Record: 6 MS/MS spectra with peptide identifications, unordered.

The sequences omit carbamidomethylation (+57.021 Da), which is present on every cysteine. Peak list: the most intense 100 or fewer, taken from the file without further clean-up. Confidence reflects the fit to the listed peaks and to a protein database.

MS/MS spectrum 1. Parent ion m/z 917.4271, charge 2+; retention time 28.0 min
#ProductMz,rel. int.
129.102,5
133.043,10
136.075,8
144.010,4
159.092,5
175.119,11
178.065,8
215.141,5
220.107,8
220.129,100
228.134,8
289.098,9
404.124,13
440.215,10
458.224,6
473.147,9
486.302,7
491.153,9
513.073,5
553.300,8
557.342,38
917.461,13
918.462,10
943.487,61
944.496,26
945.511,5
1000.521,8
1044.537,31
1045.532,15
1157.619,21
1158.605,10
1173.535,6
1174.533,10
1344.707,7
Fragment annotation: y1 = 175.12, y4 = 486.30, y5 = 557.34, y9 = 943.49, y10 = 1044.54, y11 = 1157.62, b2 = 289.10, b3 = 404.12, b4 = 491.15, b4-18 = 473.15, a1 = 133.04, internal LT = 215.14, immonium W = 159.09, y9 M+1 = 944.50, y10 M+1 = 1045.53
Interpretation: CQDSWLTPSSDAPTIR
Confidence in the match: 0.99
Other possibilities: none
Mass error: +1.8 ppm; Share of listed intensity explained: 53%; Neutral mass: 1832.840 Da

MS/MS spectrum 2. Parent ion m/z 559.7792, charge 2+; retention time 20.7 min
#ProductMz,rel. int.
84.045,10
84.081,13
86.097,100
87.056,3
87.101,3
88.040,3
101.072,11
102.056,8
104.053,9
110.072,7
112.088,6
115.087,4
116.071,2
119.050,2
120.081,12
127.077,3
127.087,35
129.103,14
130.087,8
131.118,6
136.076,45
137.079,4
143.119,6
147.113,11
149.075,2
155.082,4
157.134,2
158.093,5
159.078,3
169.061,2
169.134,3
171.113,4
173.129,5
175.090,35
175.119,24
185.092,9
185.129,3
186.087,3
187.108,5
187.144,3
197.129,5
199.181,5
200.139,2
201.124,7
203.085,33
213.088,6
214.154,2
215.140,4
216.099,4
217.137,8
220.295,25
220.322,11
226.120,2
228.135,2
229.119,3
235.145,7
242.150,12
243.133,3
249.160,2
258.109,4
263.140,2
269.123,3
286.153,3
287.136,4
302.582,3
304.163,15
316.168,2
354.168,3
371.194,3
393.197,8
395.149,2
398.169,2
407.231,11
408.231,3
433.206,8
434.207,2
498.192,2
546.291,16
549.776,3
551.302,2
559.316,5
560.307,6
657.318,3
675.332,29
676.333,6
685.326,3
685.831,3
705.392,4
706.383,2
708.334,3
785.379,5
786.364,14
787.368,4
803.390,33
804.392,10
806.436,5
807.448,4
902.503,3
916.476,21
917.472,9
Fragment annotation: y1 = 175.12, y2 = 304.16, y3 = 433.21, y4 = 546.29, y5 = 675.33, y6 = 803.39, y7 = 916.48, b2 = 203.09, b3 = 316.17, y1-17 = 158.09, y2-18 = 286.15, y2-17 = 287.14, y5-18 = 657.32, y6-18 = 785.38, y6-17 = 786.36, y6-18^2 = 393.20, a2 = 175.09, internal IQ-28 = 214.15, internal EI-28 = 215.14, internal IQ = 242.15, internal EI = 243.13, internal QE = 258.11, internal IQE = 371.19, immonium E-18 = 84.05, immonium L/I = 86.10, immonium Q = 101.07, immonium E = 102.06, immonium M = 104.05, immonium R-17 = 112.09, immonium L/I M+1 = 87.10, y3 M+1 = 434.21, y5 M+1 = 676.33, y6-17 M+1 = 787.37, y6 M+1 = 804.39, y7 M+1 = 917.47
Interpretation: AMIQEIEER
Confidence in the match: 0.99
Other possibilities: none
Mass error: +0.1 ppm; Share of listed intensity explained: 54%; Neutral mass: 1117.544 Da

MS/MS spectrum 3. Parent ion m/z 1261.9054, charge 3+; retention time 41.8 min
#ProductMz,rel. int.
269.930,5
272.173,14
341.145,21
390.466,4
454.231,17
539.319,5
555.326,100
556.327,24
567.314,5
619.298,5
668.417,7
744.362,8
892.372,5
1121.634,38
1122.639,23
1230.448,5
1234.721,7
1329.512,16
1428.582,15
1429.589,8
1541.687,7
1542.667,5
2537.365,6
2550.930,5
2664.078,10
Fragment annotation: y2 = 272.17, y5 = 555.33, y6 = 668.42, y10 = 1121.63, y11 = 1234.72, b11 = 1230.45, b12 = 1329.51, b13 = 1428.58, b14 = 1541.69, internal PDQ = 341.15, internal LPDQ = 454.23, internal PDQLI = 567.31, y5 M+1 = 556.33, y10 M+1 = 1122.64, b13 M+1 = 1429.59
Interpretation: (+42.01)-SCCGGTVAEHEVVLDNTGDMDEMLPDQLIPSVPR
Confidence in the match: 0.90
Other possibilities: none
Mass error: +1.3 ppm; Share of listed intensity explained: 84%; Neutral mass: 3782.694 Da

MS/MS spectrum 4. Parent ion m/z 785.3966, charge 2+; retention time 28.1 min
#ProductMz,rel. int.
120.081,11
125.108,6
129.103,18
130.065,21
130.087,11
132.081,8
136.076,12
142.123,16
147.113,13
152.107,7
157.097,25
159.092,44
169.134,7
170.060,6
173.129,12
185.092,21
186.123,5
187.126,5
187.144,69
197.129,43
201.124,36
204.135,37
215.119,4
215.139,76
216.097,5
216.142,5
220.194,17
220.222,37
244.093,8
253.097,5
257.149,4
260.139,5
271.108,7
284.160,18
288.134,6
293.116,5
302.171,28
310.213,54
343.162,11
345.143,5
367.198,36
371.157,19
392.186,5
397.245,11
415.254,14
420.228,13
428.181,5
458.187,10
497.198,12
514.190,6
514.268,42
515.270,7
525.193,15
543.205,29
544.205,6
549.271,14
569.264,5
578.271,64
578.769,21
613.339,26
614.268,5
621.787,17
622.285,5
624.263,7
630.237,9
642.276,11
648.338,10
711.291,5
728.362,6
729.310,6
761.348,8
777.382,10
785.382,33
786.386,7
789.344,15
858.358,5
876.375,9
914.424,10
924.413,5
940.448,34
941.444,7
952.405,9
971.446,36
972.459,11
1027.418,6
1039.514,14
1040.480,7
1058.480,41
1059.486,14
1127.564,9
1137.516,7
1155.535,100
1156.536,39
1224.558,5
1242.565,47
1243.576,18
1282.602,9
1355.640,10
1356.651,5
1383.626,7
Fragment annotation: y1 = 147.11, y2 = 204.14, y3 = 367.20, y4 = 514.27, y5 = 613.34, y6 = 728.36, y8 = 914.42, y9 = 971.45, y10 = 1058.48, y11 = 1155.54, y11^2 = 578.27, y12 = 1242.57, y12^2 = 621.79, y13 = 1355.64, b2 = 215.14, b4 = 415.25, y1-18 = 129.10, y1-17 = 130.09, y2-18 = 186.12, y10-18 = 1040.48, y11-18 = 1137.52, y11-18^2 = 569.26, y12-18 = 1224.56, b2-18 = 197.13, b3-18 = 310.21, b4-18 = 397.25, a2 = 187.14, internal SP-28 = 157.10, internal IS-28 = 173.13, internal SP = 185.09, internal IS = 201.12, internal GEG = 244.09, internal TIS-18 = 284.16, internal TIS = 302.17, internal PSGE = 371.16, internal PSGEG = 428.18, internal PSGEGD = 543.21, immonium F = 120.08, immonium Y = 136.08, b2 M+1 = 216.14, y4 M+1 = 515.27, internal PSGEGD M+1 = 544.21, y11^2 M+1 = 578.77, y12^2 M+1 = 622.29, y10 M+1 = 1059.49, y11 M+1 = 1156.54, y12 M+1 = 1243.58, y13 M+1 = 1356.65
Interpretation: LTISPSGEGDVFYGK
Confidence in the match: 0.99
Other possibilities: none
Mass error: +4.1 ppm; Share of listed intensity explained: 68%; Neutral mass: 1568.779 Da

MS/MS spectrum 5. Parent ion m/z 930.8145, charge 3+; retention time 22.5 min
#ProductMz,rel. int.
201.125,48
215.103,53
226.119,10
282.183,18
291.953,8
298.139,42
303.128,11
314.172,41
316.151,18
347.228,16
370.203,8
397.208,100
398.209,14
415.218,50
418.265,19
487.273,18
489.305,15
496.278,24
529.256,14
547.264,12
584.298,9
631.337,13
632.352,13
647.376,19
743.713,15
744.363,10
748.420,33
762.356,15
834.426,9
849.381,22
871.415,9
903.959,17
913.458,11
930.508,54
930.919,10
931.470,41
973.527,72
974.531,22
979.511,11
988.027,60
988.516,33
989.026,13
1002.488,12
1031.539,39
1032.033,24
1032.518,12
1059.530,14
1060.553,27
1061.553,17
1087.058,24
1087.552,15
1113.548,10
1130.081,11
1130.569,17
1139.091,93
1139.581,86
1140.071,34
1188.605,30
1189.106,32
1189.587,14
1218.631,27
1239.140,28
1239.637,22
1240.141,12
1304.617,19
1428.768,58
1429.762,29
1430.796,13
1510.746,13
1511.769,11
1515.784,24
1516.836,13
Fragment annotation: y3 = 347.23, y4 = 418.27, y5 = 489.31, y7 = 647.38, y8 = 748.42, y10 = 973.53, y10^2 = 487.27, y11 = 1060.55, y13 = 1218.63, y15 = 1428.77, y16 = 1515.78, y19^2 = 903.96, y21^2 = 988.03, y22^2 = 1031.54, y24^2 = 1139.09, y25^2 = 1188.61, y26^2 = 1239.14, b2 = 215.10, b3 = 314.17, b4 = 415.22, b9 = 913.46, y4-17^2 = 201.13, y21-17^2 = 979.51, y23-17^2 = 1087.06, y24-18^2 = 1130.08, b4-18 = 397.21, b5-18 = 496.28, internal PQ = 226.12, internal DVT-18 = 298.14, internal SQS = 303.13, internal DVT = 316.15, internal PAGPHS = 547.26, b4-18 M+1 = 398.21, y10 M+1 = 974.53, y22^2 M+1 = 1032.03, y11 M+1 = 1061.55, y23-17^2 M+1 = 1087.55, y25^2 M+1 = 1189.11, y26^2 M+1 = 1239.64, y26^2 M+2 = 1240.14, y15 M+1 = 1429.76
Interpretation: VDVTVSQSPAGPHSPLSASPQTGTAASLK
Confidence in the match: 0.99
Other possibilities: none
Mass error: +0.8 ppm; Share of listed intensity explained: 68%; Neutral mass: 2789.422 Da

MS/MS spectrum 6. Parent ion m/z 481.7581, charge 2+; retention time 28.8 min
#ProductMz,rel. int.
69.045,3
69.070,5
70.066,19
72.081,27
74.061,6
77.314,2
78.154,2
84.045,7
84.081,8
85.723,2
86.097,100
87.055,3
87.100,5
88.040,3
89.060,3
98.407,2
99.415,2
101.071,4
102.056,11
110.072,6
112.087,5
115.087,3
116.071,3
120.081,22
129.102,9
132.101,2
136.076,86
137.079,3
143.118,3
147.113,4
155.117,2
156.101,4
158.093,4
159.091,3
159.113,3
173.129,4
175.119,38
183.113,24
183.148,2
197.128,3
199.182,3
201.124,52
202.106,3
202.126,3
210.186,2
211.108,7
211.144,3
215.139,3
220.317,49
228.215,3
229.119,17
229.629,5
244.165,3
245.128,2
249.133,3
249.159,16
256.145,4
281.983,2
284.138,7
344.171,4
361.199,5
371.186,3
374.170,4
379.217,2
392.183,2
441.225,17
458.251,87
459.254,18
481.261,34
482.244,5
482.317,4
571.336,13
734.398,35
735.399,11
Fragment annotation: y1 = 175.12, y2 = 361.20, y3 = 458.25, y4 = 571.34, y5 = 734.40, b2 = 229.12, b3 = 392.18, y1-17 = 158.09, y2-17 = 344.17, y3-17 = 441.23, b2-18 = 211.11, b3-18 = 374.17, a1 = 102.06, a2 = 201.12, internal IP-28 = 183.15, internal IP = 211.14, internal PW-28 = 256.15, internal PW = 284.14, immonium P = 70.07, immonium V = 72.08, immonium E-18 = 84.05, immonium L/I = 86.10, immonium R-17 = 112.09, immonium Y = 136.08, immonium W = 159.09, immonium L/I M+1 = 87.10, immonium Y M+1 = 137.08, a2 M+1 = 202.13, y3 M+1 = 459.25, y5 M+1 = 735.40
Interpretation: EVYIPWR
Confidence in the match: 0.99
Other possibilities: none
Mass error: -0.5 ppm; Share of listed intensity explained: 68%; Neutral mass: 961.502 Da

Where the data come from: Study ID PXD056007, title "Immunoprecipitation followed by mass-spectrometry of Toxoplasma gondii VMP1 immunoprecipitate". organism=Toxoplasma gondii RH. Recorded for this sample: strain: RH TIR1; material: tachyzoites grown in human foreskin fibroblasts; genotype: VMP1 auxin-inducible degron, HA-tagged; treatment: no auxin (IAA); time: 48 h post-infection; extract: anti-HA immunoprecipitate. Proteins were digested with trypsin. Instrument: Q Exactive HF, HCD.